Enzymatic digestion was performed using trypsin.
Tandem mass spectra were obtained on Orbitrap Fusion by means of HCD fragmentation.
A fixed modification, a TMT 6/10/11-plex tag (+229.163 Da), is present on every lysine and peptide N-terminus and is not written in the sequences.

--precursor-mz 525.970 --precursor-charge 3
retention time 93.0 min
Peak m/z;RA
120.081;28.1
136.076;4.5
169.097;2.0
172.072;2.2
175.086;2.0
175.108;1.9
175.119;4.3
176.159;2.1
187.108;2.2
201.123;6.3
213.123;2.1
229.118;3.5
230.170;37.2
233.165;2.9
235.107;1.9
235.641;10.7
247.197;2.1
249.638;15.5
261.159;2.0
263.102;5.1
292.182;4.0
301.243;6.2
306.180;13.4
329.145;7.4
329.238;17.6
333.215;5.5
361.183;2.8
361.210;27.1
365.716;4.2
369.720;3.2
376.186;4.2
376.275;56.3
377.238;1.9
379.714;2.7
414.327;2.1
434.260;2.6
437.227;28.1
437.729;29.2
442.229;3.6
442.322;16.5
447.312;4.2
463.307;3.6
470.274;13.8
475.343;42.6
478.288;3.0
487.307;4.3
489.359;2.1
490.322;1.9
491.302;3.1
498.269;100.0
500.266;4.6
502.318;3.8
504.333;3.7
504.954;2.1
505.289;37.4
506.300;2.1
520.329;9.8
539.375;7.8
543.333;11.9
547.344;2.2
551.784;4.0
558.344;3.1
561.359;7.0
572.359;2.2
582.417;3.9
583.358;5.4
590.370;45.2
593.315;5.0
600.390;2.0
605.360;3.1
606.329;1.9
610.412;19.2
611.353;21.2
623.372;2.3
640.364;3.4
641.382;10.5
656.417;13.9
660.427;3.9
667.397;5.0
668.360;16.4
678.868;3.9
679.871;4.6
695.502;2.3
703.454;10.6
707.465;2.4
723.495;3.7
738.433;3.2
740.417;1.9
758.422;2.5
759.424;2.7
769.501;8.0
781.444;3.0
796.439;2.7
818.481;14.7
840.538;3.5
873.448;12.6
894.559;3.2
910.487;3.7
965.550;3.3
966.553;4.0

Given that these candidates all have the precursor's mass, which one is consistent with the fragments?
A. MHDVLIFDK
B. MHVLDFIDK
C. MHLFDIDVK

Result: C, MHLFDIDVK.

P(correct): 99%
Annotation: imm(F) 120.081; internal DI-CO 201.123; internal DI 229.118; intact tag 230.170; internal LF-CO 233.165; internal FD-CO 235.107; b2++ 249.638; internal LF 261.159; internal FD 263.102; b3++ 306.180; a1+ 333.215; b1+ 361.210; internal LFD 376.186; y1+ 376.275; b4++ 379.714; b5++ 437.227; b5++ iso1 437.729; a2+ 470.274; y2+ 475.343; b2+ 498.269; y3-H2O+ 572.359; a3+ 583.358; y3+ 590.370; b3+ 611.353; y4+ 703.454; b4-H2O+ 740.417; b4+ 758.422; y5+ 818.481; b5+ 873.448; y6+ 965.550